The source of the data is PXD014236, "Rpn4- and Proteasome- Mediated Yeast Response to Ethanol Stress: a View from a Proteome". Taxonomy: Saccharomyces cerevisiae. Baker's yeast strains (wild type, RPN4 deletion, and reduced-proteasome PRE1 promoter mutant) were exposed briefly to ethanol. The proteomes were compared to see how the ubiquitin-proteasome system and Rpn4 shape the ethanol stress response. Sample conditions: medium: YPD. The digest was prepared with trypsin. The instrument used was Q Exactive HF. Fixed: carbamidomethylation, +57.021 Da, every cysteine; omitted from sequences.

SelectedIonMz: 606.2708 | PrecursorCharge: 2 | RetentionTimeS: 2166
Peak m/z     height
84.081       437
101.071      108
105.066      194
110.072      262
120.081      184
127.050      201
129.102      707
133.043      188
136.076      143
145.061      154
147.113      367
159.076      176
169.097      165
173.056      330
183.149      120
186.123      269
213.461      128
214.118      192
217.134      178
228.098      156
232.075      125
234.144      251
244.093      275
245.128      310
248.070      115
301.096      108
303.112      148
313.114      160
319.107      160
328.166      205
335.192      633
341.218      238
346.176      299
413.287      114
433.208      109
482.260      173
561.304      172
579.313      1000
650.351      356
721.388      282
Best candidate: GDASCAAPFTSK
Chance of being right: 99%
Modifications: only the fixed ones; Elemental formula: C50H78N14O19S; Matched intensity: 79%; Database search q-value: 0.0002; Protein match: Endoplasmic reticulum transmembrane helix translocase (SPF1, P39986); Location: 956-967; Species: Saccharomyces cerevisiae; Peptide ends: one end was not made by the enzyme; Residues the ladder does not order: G1-D2, S4-C5
Interpreted peaks: y_1 = 147.113 | y_2 = 234.144 | y_3 = 335.192 | y_4 = 482.260 | y_5 = 579.313 | y_6 = 650.351 | y_7 = 721.388 | b_2 = 173.056 | b_3 = 244.093 | y_1-H2O = 129.102 | y_5-H2O = 561.304 | b_4-H2O = 313.114 | a_2 = 145.061 | int AS = 159.076 | int AP = 169.097 | int PF-CO = 217.134 | int CA = 232.075 | int PF = 245.128 | int SC = 248.070 | int ASC-H2O = 301.096 | int CAA = 303.112 | int ASC = 319.107 | int PFT-H2O = 328.166 | int PFT = 346.176 | int PFTS = 433.208 | Imm-K-NH3 = 84.081 | Imm-F = 120.081 | Imm-C(cam) = 133.043